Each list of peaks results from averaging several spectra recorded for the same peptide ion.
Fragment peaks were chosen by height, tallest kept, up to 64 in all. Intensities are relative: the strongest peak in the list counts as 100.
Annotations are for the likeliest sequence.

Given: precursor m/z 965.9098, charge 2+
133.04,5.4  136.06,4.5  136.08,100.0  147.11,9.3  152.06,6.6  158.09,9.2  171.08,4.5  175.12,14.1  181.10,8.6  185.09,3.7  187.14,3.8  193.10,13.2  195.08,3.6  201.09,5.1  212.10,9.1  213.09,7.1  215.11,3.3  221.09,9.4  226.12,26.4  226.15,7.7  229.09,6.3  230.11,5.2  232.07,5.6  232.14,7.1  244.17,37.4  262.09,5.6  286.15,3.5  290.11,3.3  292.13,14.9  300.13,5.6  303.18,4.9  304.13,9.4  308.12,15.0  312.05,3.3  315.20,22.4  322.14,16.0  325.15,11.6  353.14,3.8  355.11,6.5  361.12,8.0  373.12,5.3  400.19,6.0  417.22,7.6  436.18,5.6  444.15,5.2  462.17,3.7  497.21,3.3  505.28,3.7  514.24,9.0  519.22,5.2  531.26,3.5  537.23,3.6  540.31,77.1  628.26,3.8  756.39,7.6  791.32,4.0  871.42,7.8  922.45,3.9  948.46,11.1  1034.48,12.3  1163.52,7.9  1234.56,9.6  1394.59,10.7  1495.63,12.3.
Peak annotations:
- imm C(cam), 133.04
- imm Y, 136.08
- y1, 147.11
- internal DP-CO, 185.09
- internal GY-CO, 193.10
- internal AE, 201.09
- internal QT-H2O, 212.10
- internal DP, 213.09
- internal GY, 221.09
- internal PQ, 226.12
- y2-H2O, 226.15
- internal QT, 230.11
- internal C[Carbamidomethyl]A, 232.07
- y2, 244.17
- internal TC[Carbamidomethyl], 262.09
- b3-H2O, 290.11
- internal YQ, 292.13
- b3, 308.12
- y3, 315.20
- internal C[Carbamidomethyl]AE, 361.12
- b4, 436.18
- internal TC[Carbamidomethyl]AE, 462.17
- b5-H2O, 519.22
- b5, 537.23
- y5, 540.31
- y7, 756.39
- y8, 871.42
- y9, 1034.48
- y10, 1163.52
- y11, 1234.56
- y12, 1394.59
- y13, 1495.63
Likeliest peptide: SGYQTC[Carbamidomethyl]AEYDTDPQAPK
Match confidence: 99%
Next best: -
Molecular formula: C81H119N21O32S | Explained intensity: 70%

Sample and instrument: In terms of species, the sample is from Escherichia coli. Ions fragmented via HCD.